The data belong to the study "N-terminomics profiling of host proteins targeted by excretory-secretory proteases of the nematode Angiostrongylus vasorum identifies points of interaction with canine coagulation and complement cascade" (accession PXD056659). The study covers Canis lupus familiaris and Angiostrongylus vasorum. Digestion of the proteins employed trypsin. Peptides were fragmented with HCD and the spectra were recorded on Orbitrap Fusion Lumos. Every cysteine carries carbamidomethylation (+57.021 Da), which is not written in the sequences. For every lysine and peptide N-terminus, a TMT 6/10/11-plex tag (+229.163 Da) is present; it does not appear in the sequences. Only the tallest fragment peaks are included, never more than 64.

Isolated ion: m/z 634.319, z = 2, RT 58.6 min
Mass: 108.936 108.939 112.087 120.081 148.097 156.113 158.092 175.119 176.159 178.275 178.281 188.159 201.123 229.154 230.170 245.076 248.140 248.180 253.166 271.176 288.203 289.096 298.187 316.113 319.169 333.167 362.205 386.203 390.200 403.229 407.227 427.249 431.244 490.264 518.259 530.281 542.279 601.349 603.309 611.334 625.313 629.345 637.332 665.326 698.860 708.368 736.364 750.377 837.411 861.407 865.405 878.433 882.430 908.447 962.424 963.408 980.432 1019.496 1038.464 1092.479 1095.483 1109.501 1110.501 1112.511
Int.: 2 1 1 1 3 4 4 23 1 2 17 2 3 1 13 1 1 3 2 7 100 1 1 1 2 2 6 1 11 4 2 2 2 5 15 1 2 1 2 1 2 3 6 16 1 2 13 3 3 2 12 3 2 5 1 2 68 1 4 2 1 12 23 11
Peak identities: y1+ = 175.119 | y2+ = 288.203 | y3+ = 403.229 | y5+ = 603.309 | y6+ = 750.377 | y7+ = 878.433 | b1+ = 390.200 | b2+ = 518.259 | b3+ = 665.326 | b4+ = 736.364 | b5+ = 865.405 | b6+ = 980.432 | y1-NH3+ = 158.092 | y2-NH3+ = 271.176 | y3-NH3+ = 386.203 | y7-NH3+ = 861.407 | b6-H2O+ = 962.424 | b6-NH3+ = 963.408 | a1+ = 362.205 | a2+ = 490.264 | a3+ = 637.332 | a4+ = 708.368 | a5+ = 837.411 | parent-H2O++ = 625.313 | int ED = 245.076 | int AED = 316.113 | Imm-R-NH3 = 112.087 | Imm-F = 120.081 | whole tag = 230.170
Ranking: {"CQFAEDLR": "99%"}
Modifications: only the fixed ones
Molecular formula: C51[13C]4H87N14[15N]O17S
Monoisotopic mass: 1266.6230 Da
Explained intensity: 73%
Bond coverage: 7 of 7
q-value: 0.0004
Neutral mass: 1266.623 Da
Specificity: one end was not made by the enzyme